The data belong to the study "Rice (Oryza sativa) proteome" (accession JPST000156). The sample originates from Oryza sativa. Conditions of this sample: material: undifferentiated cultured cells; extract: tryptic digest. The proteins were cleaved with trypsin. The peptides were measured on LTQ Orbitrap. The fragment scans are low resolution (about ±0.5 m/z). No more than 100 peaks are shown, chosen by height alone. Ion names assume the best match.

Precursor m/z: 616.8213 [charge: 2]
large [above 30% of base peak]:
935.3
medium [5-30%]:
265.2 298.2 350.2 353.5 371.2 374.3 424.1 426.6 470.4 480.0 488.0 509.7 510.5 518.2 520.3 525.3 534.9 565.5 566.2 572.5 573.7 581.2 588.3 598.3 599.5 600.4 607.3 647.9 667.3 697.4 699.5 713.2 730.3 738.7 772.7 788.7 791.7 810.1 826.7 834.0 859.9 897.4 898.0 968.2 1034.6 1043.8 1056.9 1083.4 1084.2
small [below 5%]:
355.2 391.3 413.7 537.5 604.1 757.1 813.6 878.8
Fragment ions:
- 265.2: y2
- 520.3: y5
- 667.3: y6
- 935.3: y9
- 298.2: b3
- 566.2: b6
- 713.2: b7
- 826.7: b8
- 897.4: b9
- 1083.4: b11
- 1084.2: b11 13C
Candidate sequences: {"IALPGNFLAADM": "almost certain, 99%"}
Mods: none; Elemental formula: C56H89N13O16S; Monoisotopic mass: 1231.6271 Da; Matched intensity: 37%; Cleavages seen: 7 of 11; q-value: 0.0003